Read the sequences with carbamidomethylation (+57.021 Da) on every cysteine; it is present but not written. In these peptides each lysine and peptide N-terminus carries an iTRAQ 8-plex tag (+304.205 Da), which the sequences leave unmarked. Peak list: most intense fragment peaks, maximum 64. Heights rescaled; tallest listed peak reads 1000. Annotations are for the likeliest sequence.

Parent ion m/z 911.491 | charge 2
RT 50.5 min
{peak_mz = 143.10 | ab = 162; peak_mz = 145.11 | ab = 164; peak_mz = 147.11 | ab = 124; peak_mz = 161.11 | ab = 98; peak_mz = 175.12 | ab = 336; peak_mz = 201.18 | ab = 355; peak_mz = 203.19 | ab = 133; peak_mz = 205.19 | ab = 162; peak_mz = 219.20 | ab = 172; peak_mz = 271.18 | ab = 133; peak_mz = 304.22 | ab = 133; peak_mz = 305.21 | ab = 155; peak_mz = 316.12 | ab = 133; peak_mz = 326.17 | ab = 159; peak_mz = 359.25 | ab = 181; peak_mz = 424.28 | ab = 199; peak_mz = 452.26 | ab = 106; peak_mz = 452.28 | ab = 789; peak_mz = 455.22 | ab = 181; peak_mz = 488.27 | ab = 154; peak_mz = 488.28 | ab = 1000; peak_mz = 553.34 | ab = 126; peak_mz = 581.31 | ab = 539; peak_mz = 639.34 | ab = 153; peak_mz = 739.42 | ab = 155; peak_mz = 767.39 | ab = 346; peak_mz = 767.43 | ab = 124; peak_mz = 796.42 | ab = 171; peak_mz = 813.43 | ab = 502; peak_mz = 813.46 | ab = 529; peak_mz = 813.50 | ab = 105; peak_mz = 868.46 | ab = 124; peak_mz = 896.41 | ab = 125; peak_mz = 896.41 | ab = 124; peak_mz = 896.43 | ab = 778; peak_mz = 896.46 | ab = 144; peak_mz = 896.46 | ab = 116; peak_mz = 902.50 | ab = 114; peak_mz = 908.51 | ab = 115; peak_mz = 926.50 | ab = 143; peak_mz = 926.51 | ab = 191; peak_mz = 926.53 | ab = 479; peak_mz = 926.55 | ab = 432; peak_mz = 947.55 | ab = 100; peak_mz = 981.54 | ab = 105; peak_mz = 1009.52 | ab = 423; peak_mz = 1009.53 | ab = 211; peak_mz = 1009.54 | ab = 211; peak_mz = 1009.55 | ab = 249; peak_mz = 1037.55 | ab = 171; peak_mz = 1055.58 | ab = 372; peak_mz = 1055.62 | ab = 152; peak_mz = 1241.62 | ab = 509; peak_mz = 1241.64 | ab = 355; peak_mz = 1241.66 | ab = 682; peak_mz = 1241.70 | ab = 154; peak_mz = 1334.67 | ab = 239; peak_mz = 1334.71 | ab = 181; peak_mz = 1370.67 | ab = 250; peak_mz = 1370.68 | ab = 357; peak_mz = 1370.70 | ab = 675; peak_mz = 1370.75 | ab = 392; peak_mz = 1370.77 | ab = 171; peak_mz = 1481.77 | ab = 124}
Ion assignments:
175.12	y1
488.28	y4
813.46	y7
926.53	y8
1055.58	y9
1241.66	y10
1370.70	y11
452.28	b1
581.31	b2
767.39	b3
896.46	b4
1009.53	b5
1334.71	b8
796.42	y7-NH3
908.51	y8-H2O
1037.55	y9-H2O
553.34	a2
868.46	a4
981.54	a5
902.50	precursor-H2O 2+
639.34	internal PLDEAL
305.21	cleaved tag
Potential peptides:
1. FEWELPLDEALR, 0.99
Modified residues: only the fixed ones
Formula: C78[13C]7H128N19[15N]O24
Calculated monoisotopic mass: 1820.9616 Da
Matched intensity: 45%
Backbone bonds with an ion: 7 of 11
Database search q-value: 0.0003
Observed mass: 1820.967 Da
Residues the ladder does not order: P6-D8, E9-L11

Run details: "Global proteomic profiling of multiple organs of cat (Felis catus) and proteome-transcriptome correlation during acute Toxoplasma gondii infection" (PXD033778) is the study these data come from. Sample origin: Felis catus. Conditions of this sample: time: 7 days post-infection. Peptides were produced with trypsin as the protease. The spectra were recorded on TripleTOF 5600.